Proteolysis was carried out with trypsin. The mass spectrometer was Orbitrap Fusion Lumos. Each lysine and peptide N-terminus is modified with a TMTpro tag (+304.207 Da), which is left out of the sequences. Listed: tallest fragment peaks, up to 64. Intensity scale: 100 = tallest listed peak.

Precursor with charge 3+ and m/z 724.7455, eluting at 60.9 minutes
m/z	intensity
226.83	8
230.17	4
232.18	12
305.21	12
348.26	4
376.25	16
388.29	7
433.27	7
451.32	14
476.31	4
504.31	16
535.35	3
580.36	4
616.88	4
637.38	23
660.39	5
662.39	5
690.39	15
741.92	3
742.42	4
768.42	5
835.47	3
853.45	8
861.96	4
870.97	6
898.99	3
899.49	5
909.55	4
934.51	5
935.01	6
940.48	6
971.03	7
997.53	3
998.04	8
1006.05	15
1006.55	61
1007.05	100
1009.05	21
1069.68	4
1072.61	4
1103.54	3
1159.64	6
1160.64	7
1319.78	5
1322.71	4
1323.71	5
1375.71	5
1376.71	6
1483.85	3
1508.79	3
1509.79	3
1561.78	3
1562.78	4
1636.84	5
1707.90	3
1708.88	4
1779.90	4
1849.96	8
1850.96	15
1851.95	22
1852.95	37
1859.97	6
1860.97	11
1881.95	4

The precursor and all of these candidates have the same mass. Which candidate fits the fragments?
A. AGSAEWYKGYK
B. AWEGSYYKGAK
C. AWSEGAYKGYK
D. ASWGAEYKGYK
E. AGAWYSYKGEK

Choice E, AGAWYSYKGEK. A count of matched b and y ions gives 4 for A, 3 for B, 3 for C, 3 for D and 18 for E.

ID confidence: 99%
Fragment assignments:
451.32: y1
580.36: y2
637.38: y3
1069.68: y4
535.35: y4++
616.88: y5++
1319.78: y6
660.39: y6++
741.92: y7++
898.99: y10++
376.25: b1
433.27: b2
504.31: b3
690.39: b4
853.45: b5
940.48: b6
1103.54: b7
768.42: b8++
861.96: y9-NH3++
348.26: a1
476.31: a3
662.39: a4
305.21: whole tag
742.42: y7++ iso1
899.49: y10++ iso1